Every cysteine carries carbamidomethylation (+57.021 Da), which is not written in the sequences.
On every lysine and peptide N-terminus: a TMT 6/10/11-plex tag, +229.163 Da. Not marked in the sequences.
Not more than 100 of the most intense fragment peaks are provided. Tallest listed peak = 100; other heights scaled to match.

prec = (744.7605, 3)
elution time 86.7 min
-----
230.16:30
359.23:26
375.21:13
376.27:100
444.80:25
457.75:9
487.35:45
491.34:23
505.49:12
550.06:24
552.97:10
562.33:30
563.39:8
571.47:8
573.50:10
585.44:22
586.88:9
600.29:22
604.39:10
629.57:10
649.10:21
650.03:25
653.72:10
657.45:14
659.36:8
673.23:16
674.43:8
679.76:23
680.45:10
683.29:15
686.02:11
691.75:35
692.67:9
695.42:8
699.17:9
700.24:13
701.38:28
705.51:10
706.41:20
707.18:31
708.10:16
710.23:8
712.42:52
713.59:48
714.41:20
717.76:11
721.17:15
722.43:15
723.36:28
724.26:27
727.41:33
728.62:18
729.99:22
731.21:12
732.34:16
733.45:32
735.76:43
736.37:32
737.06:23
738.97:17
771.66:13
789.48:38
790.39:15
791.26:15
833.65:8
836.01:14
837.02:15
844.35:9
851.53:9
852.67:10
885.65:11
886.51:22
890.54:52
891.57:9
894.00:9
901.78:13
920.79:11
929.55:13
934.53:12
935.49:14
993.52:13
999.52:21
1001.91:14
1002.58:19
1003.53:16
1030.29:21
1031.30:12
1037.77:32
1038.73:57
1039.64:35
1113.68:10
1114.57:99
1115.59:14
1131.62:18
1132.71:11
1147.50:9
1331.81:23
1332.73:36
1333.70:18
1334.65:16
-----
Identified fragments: [(376.27, "y1"), (444.80, "b4(2+)"), (505.49, "y2"), (550.06, "b6(2+)"), (562.33, "y3"), (563.39, "y3 isotope"), (585.44, "b7(2+)"), (650.03, "b8(2+)"), (707.18, "b9(2+)"), (738.97, "precursor-18(3+)"), (771.66, "b10(2+)"), (836.01, "b11(2+)"), (851.53, "y11(2+)"), (934.53, "y6")]
Proposed peptides:
#1 SLTKPLAENEEGEK (prob. 99%)
Modifications: only the fixed ones; Intensity explained: 16%; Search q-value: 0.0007; Source protein: Protein FAM114A2 (FAM114A2, Q9NRY5); Organism: Homo sapiens

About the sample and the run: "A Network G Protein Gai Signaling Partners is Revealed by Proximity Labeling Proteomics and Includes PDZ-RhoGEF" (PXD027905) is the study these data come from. The sample was obtained from Homo sapiens. The proteins had been digested by trypsin. Instrument and fragmentation method: Orbitrap Fusion, CID. The fragment scans are low resolution (about ±0.5 m/z).